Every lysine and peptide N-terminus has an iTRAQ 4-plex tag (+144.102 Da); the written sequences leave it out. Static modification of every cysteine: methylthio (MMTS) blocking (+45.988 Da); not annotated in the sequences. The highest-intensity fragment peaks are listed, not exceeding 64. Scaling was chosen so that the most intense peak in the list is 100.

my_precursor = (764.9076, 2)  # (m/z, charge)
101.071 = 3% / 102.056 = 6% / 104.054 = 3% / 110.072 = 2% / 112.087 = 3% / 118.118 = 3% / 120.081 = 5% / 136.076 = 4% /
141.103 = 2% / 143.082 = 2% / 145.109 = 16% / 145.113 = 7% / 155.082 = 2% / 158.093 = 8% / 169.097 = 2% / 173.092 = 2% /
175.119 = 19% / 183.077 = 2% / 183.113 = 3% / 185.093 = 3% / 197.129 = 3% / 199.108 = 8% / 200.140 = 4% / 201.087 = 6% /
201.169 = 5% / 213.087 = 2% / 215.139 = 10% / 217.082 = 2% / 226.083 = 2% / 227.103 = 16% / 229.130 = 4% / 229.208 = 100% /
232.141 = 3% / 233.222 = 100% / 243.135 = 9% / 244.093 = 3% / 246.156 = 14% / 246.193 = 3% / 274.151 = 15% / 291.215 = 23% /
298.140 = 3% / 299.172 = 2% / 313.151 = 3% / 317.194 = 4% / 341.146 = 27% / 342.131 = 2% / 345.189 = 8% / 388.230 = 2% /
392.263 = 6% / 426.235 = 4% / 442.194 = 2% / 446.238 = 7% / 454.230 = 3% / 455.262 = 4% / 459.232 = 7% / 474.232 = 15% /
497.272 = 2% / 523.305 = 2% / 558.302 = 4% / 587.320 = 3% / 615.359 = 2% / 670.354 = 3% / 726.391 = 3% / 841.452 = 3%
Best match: EAELTPENIAAAR
How sure: 0.99
Modifications: only the fixed ones; Formula: C62[13C]3H109N18[15N]O23; Monoisotopic mass: 1527.8015 Da; Precursor mass error: -0.5 ppm; Explained intensity: 25%; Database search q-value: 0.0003; Protein: Microtubule-associated protein 1A (Map1a, Q9QYR6); Species: Mus musculus; Neutral mass: 1527.801 Da; Order not shown by the fragments: P6-E7, N8-I9
Peaks accounted for:
101.071 = 3% (?) / 102.056 = 6% (imm(E)) / 104.054 = 3% (?) / 110.072 = 2% (?) / 112.087 = 3% (imm(R-NH3)) / 118.118 = 3% (?) / 120.081 = 5% (?) / 136.076 = 4% (?) /
141.103 = 2% (?) / 143.082 = 2% (?) / 145.109 = 16% (whole tag) / 145.113 = 7% (?) / 155.082 = 2% (?) / 158.093 = 8% (y1-NH3) / 169.097 = 2% (?) / 173.092 = 2% (?) /
175.119 = 19% (y1) / 183.077 = 2% (?) / 183.113 = 3% (?) / 185.093 = 3% (?) / 197.129 = 3% (?) / 199.108 = 8% (?) / 200.140 = 4% (?) / 201.087 = 6% (?) /
201.169 = 5% (?) / 213.087 = 2% (?) / 215.139 = 10% (?) / 217.082 = 2% (?) / 226.083 = 2% (?) / 227.103 = 16% (?) / 229.130 = 4% (y2-NH3) / 229.208 = 100% (?) /
232.141 = 3% (?) / 233.222 = 100% (?) / 243.135 = 9% (?) / 244.093 = 3% (?) / 246.156 = 14% (y2) / 246.193 = 3% (?) / 274.151 = 15% (b1) / 291.215 = 23% (?) /
298.140 = 3% (?) / 299.172 = 2% (?) / 313.151 = 3% (?) / 317.194 = 4% (y3) / 341.146 = 27% (?) / 342.131 = 2% (?) / 345.189 = 8% (b2) / 388.230 = 2% (y4) /
392.263 = 6% (?) / 426.235 = 4% (?) / 442.194 = 2% (?) / 446.238 = 7% (a3) / 454.230 = 3% (?) / 455.262 = 4% (?) / 459.232 = 7% (?) / 474.232 = 15% (b3) /
497.272 = 2% (?) / 523.305 = 2% (?) / 558.302 = 4% (?) / 587.320 = 3% (b4) / 615.359 = 2% (y6) / 670.354 = 3% (b5-H2O) / 726.391 = 3% (y7-H2O) / 841.452 = 3% (y8)

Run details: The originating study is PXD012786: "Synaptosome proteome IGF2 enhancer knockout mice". Sample species: Mus musculus. The digest was prepared with trypsin. Acquisition instrument: Q Exactive.